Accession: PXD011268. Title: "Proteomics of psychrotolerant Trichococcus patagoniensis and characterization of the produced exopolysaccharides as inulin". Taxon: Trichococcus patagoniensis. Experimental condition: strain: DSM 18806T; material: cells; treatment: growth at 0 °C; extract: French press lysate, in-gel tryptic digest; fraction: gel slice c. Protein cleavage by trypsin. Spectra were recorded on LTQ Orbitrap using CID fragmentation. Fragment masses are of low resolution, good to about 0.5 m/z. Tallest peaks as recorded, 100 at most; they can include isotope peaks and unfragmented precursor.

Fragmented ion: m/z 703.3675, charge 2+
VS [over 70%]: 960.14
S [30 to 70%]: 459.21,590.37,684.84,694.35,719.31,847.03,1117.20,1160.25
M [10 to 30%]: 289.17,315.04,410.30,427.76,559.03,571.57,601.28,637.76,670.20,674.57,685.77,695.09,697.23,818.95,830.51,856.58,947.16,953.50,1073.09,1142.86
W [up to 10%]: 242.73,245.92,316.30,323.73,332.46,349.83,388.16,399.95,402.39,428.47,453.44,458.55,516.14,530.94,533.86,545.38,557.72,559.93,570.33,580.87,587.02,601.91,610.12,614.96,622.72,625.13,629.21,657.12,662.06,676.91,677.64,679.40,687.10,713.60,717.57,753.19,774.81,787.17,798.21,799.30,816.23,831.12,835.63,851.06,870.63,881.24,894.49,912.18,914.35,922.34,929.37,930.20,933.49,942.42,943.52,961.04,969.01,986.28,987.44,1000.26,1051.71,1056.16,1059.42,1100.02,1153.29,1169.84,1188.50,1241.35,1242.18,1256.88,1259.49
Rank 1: MNSLLQEMGIAAK (99%)
Modifications: none
Calculated monoisotopic mass: 1404.7105 Da
Precursor mass error: +7.1 ppm
Intensity explained: 52%
Cleavages seen: 10 of 12
Source protein: Gamma-glutamyl phosphate reductase (proA, A0A2T5IFT1)
Location: 1-13
Organism: Trichococcus patagoniensis
Order not shown by the fragments: S3-L4, G9-I10
Interpreted peaks: b2 (245.92) | y3 (289.17) | b3-H2O (315.04) | b4-H2O (427.76) | y5 (459.21) | b5 (559.03) | b5 iso1 (559.93) | y6 (590.37) | y12(2+) (637.76) | b6-NH3 (670.20) | b6 (687.10) | precursor-H2O(2+) (694.35) | y7 (719.31) | b7-H2O (798.21) | b7 (816.23) | y8 (847.03) | b8 (947.16) | y9 (960.14) | y9 iso1 (961.04) | b9-H2O (986.28) | b10 (1117.20) | y11 (1160.25) | b11 (1188.50) | b12-H2O (1241.35) | b12 (1259.49)